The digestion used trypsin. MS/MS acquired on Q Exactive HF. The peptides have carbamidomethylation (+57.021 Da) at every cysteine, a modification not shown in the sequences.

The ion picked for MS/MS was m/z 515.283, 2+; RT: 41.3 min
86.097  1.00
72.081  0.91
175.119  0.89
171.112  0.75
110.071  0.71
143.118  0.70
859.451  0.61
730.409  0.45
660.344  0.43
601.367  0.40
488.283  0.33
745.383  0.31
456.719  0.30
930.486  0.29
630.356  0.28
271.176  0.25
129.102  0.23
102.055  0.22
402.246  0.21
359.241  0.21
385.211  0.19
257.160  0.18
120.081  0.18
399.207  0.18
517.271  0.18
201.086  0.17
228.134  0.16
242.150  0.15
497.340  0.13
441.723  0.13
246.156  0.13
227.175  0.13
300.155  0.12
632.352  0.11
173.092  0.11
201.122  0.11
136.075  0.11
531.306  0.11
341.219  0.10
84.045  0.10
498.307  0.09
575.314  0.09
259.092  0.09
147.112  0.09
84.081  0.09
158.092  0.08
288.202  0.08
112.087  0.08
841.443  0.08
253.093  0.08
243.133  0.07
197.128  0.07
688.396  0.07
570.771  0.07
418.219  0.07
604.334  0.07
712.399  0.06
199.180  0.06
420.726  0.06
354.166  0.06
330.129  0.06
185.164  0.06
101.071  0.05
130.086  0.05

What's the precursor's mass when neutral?
The expression (m/z − 1.00728) × 2 evaluates to 1028.551 Da.

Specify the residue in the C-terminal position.
Arginine (R).

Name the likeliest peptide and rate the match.
VAEELEIAR, 99%

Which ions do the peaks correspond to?
mz,ion
72.081,V immonium
84.045,E-18 immonium
86.097,L/I immonium
102.055,E immonium
112.087,R-17 immonium
143.118,a_2
158.092,y_1-17
171.112,b_2
173.092,internal AE-28
175.119,y_1
201.086,internal AE
243.133,internal EL
246.156,y_2
259.092,internal EE
300.155,b_3
330.129,internal AEE
359.241,y_3
488.283,y_4
601.367,y_5
712.399,y_6-18
730.409,y_6
841.443,y_7-18
859.451,y_7
930.486,y_8

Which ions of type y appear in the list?
y1, y2, y3, y4, y5, y6, y7 and y8.

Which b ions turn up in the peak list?
b2 and b3.